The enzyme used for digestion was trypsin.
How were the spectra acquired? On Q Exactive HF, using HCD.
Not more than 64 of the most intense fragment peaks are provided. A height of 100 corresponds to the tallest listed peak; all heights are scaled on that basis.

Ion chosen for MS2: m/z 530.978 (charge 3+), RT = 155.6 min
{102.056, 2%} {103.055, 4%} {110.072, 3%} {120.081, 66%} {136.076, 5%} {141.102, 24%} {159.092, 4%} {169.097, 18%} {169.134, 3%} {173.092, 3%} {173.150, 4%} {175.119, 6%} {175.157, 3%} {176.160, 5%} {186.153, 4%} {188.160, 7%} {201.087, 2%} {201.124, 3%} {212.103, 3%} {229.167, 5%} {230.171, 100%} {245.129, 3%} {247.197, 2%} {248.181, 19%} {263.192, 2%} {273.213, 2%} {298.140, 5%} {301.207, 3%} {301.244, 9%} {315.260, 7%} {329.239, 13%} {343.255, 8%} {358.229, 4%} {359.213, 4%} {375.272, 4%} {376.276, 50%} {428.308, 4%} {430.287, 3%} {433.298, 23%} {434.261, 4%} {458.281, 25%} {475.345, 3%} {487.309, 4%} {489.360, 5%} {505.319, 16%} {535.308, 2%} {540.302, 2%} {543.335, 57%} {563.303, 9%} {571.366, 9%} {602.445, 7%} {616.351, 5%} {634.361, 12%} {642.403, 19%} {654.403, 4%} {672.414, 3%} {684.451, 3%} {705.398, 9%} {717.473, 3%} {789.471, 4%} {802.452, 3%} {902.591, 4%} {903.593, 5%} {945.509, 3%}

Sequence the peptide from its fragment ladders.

Charge 3+ and m/z 530.978 put the neutral mass of the precursor at 1589.912 Da.

y series, read from the C-terminus, beginning at water plus a proton (19.018):
y1 376.276: +357.258 = K(+229.16)
y2 505.319: +129.043 = E
y3 634.361: +129.042 = E
y4 705.398: +71.037 = A
y5 802.452: +97.054 = P
End of the y ladder to MH+: 788.47 = an unresolved gap

b-ion series, N-terminus onward, starting at 1.007 (a proton):
b1 329.239: +328.232 = V with the terminal +229.16
b2 428.308: +99.069 = V
b3 543.335: +115.027 = D
b4 642.403: +99.068 = V
b5 789.471: +147.068 = F

Peptide match (tmt)-VVDVFPAEEK(tmt); calc. mass 1589.907 Da.

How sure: near certain
Marked peaks:
ion	m/z
tag ion	230.171
Imm-F	120.081
b3	543.335
y1	376.276
int. PA-CO	141.102
b4	642.403
int. PA	169.097
y2	505.319
b1	329.239
y3	634.361
y4	705.398
a1	301.244
int. PAE	298.140
y3-H2O	616.351
b5	789.471
b2	428.308
y2-H2O	487.309
y5	802.452
int. AE-CO	173.092
int. FP	245.129
Imm-E	102.056
int. AE	201.087